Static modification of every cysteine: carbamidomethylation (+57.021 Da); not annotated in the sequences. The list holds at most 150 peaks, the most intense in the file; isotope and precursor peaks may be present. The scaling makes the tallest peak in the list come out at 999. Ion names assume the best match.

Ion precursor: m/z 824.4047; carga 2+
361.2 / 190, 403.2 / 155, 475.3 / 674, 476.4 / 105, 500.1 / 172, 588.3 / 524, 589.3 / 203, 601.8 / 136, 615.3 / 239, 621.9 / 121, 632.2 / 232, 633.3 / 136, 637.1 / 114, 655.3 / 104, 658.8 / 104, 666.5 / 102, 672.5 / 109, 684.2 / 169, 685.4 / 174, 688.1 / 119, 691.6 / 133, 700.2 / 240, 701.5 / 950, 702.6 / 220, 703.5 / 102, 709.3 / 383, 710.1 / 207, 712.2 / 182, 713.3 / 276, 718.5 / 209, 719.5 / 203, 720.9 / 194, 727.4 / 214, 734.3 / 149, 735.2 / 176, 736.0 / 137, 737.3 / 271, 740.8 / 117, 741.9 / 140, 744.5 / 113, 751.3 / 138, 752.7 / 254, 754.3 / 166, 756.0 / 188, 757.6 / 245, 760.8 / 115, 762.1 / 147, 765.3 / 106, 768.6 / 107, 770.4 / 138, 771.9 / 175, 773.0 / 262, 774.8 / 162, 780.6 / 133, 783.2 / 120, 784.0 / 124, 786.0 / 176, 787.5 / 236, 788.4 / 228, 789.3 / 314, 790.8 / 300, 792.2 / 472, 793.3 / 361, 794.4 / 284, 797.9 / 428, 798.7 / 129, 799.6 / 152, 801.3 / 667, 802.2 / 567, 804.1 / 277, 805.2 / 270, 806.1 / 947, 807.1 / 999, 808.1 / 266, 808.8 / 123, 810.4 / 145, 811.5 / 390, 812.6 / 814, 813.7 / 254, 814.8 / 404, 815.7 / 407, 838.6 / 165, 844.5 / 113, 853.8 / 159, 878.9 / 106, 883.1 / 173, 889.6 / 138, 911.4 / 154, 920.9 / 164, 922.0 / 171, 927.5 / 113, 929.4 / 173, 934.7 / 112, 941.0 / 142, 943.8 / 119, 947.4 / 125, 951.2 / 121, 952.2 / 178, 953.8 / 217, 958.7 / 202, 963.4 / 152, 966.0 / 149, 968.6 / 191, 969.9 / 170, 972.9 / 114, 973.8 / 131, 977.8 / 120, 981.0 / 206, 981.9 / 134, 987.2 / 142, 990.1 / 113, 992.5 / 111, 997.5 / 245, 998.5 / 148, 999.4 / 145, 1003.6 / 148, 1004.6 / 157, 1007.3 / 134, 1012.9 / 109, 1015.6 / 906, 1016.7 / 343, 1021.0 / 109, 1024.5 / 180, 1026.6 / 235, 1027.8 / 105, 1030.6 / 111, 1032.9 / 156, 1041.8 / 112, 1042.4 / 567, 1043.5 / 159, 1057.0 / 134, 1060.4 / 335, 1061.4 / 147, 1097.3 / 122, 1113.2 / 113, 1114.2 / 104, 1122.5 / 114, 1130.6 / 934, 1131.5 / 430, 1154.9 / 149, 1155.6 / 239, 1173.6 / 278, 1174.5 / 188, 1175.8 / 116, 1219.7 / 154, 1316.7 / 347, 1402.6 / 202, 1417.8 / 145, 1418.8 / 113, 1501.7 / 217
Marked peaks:
y3 361.2
y4 475.3
y5 588.3
y6 701.5
y8 1015.6
y9 1130.6
y10 1316.7
y11 1417.8
y11^2+ 709.3
b7 947.4
b8 1060.4
b9 1173.6
b11 1402.6
b12 1501.7
y8-H2O 997.5
b5-H2O 615.3
b6-H2O 801.3
b7-H2O 929.4
b8-H2O 1042.4
b9-H2O 1155.6
parent-H2O^2+ 815.7
y4 iso1 476.4
y5 iso1 589.3
y6 iso1 702.6
y8-H2O iso1 998.5
y8 iso1 1016.7
b8 iso1 1061.4
y9 iso1 1131.5
b9 iso1 1174.5
y11 iso1 1418.8
Best match: ETTWDWQLLNDVK, probability 99%
Modified residues: none
Elemental formula: C75H110N18O24
Theoretical neutral mass: 1646.7940 Da
Mass error: +0.5 ppm
Bond coverage: 10 of 12
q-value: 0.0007
Taxon: Ceratopteris richardii
Neutral mass: 1646.795 Da
Residues whose order the peaks leave open: E1-T2, W6-Q7

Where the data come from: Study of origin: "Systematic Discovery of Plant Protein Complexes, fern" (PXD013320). The sample was taken from Ceratopteris richardii. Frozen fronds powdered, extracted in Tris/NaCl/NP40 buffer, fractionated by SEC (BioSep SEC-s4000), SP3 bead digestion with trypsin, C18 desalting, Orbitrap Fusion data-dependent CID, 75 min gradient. Conditions of this sample: run type: fraction series; material: frond extract; extract: native extract, size exclusion chromatography. Digestion protease: trypsin. Recorded on Orbitrap Fusion. Low-resolution MS/MS; allow 0.5 m/z on fragment masses.